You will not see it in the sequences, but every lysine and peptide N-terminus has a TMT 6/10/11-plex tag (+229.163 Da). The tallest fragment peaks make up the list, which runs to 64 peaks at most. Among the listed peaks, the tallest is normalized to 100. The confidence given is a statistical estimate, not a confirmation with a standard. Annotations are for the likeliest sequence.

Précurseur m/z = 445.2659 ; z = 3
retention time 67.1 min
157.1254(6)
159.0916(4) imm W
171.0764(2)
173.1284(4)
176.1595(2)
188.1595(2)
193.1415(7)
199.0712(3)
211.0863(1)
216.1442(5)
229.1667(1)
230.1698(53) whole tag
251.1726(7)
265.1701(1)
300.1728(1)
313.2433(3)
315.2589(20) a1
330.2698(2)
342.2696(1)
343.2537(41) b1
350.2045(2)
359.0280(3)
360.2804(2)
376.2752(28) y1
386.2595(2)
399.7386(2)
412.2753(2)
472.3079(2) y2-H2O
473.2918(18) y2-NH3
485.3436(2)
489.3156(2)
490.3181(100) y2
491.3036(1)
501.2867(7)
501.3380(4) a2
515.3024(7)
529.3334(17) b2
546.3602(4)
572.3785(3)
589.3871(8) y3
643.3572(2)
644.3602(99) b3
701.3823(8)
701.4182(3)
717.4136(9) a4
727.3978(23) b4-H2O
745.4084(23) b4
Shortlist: {"IWDTVNK": 0.99}
Molecular formula: C56[13C]8H102N12[15N]2O16 | Calculated monoisotopic mass: 1332.7807 Da | Precursor error: -3.6 ppm | Precursor neutral mass: 1332.776 Da | Residues whose order the peaks leave open: none

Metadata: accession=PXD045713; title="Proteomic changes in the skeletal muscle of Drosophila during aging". Organism(s): Drosophila melanogaster. The sample: run type: fraction series; strain: w1118; material: thorax (skeletal muscle), male; mixed conditions: age 1 week and 8 weeks; fraction: 4. The protease used was trypsin. The spectra come from Orbitrap Fusion, and fragmentation was by HCD.